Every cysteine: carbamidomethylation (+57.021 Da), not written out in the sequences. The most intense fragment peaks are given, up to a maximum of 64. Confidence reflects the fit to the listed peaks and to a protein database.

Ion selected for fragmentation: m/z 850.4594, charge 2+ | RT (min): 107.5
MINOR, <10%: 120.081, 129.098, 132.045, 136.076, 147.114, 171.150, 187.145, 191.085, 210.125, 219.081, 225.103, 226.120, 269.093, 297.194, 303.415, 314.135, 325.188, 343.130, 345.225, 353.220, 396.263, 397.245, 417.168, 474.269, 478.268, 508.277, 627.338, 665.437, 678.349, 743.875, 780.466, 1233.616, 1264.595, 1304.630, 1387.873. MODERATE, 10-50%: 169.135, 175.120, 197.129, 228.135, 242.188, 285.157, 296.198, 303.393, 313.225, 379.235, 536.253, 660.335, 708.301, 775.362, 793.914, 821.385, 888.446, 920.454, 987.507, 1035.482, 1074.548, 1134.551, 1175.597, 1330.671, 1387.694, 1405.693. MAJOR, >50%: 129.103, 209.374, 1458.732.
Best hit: IKAGPVVDVLGDEMTR (99%)
Elemental formula: C73H126N20O24S | Monoisotopic mass: 1698.8975 Da | Precursor mass error: +4.0 ppm | Share of listed intensity explained: 39% | Bond coverage: 12 of 15 | Measured neutral mass: 1698.904 Da | Order taken from the database: G11-D12, E13-T15
Labelled peaks: 175.120 y1; 536.253 y4; 708.301 y6; 821.385 y7; 920.454 y8; 1035.482 y9; 1134.551 y10; 1233.616 y11; 1330.671 y12; 1387.694 y13; 1458.732 y14; 793.914 y15++; 242.188 b2; 313.225 b3; 665.437 b7; 780.466 b8; 296.198 b3-NH3; 353.220 b4-NH3; 226.120 internal-AGP; 325.188 internal-AGPV

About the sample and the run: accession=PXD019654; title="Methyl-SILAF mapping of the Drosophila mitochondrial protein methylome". This sample is of Drosophila melanogaster origin. The study maps mitochondrial protein methylation in Drosophila larvae using stable isotope labelling of amino acids in flies (methyl-SILAF) on holidic food. These runs appear to test whether folate species contribute methyl groups to proteins: larvae were fed heavy-labelled serine and total lysates were compared with a background run. Peptides were produced with trypsin as the protease. Fragmentation mode: HCD.